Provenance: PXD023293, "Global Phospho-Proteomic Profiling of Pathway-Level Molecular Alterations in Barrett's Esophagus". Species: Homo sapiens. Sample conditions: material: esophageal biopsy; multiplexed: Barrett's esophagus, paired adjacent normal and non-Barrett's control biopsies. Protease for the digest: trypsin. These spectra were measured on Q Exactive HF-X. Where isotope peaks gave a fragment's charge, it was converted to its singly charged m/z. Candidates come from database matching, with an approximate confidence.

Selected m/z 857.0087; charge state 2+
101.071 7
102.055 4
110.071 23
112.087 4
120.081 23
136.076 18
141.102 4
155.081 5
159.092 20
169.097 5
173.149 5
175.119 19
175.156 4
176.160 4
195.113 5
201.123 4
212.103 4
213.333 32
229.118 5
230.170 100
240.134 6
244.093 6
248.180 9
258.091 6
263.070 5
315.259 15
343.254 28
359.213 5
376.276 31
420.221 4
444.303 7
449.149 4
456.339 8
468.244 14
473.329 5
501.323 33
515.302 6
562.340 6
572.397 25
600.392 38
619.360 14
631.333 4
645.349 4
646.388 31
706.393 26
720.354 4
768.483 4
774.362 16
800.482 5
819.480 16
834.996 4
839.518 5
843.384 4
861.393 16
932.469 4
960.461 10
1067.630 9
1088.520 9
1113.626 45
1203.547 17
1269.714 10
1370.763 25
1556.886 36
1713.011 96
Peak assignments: 175.119 = y1 | 420.221 = y4 | 646.388 = y6 | 1113.626 = y11 | 1269.714 = y13 | 1370.763 = y14 | 343.254 = b1 | 444.303 = b2 | 501.323 = b3 | 600.392 = b4 | 768.483 = b6 | 839.518 = b7 | 1067.630 = b9 | 315.259 = a1 | 473.329 = a3 | 572.397 = a4 | 1713.011 = precursor | 240.134 = internal PAA | 468.244 = internal PAALD | 112.087 = Imm-R-NH3 | 230.170 = cleaved tag
Possible identities:
1. [+229.1629]-LTGVPAALDLITSGR (prob. 99%)
Matched intensity: 54%; Bonds covered: 9 of 14; From protein: Peroxisomal bifunctional enzyme (EHHADH, Q08426); Protein's organism: Homo sapiens; Observed mass: 1712.003 Da